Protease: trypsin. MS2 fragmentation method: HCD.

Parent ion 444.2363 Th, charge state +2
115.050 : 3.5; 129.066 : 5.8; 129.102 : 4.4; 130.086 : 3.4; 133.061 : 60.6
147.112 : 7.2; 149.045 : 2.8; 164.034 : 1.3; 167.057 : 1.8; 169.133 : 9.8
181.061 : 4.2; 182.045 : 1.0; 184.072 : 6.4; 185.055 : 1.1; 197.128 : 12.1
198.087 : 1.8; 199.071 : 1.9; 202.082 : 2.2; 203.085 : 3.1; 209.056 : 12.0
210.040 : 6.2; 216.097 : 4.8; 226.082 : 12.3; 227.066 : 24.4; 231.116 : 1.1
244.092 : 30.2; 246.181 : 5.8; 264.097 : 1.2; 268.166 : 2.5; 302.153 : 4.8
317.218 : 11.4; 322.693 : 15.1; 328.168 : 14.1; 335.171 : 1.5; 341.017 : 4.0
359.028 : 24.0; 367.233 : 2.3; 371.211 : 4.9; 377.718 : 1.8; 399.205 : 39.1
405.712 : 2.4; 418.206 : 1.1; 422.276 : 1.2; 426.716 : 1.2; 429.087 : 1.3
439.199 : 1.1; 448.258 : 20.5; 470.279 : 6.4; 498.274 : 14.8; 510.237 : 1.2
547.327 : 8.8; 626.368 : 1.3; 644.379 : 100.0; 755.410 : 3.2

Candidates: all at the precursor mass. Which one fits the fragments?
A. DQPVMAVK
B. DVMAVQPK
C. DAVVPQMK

Candidate A. In terms of matched b and y ions, the counts are 8 for A, 1 for B and 1 for C.

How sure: 99%
Fragment matches:
y1-H2O	129.102
y1-NH3	130.086
y1	147.112
int. PV-CO	169.133
int. PV	197.128
int. MA	203.085
a2	216.097
b2-H2O	226.082
b2-NH3	227.066
int. VM	231.116
b2	244.092
y2	246.181
int. VMA	302.153
y3	317.218
y6++	322.693
int. PVM	328.168
int. PVMA	399.205
y4	448.258
int. PVMAV	498.274
y5	547.327
y6	644.379
y7-NH3	755.410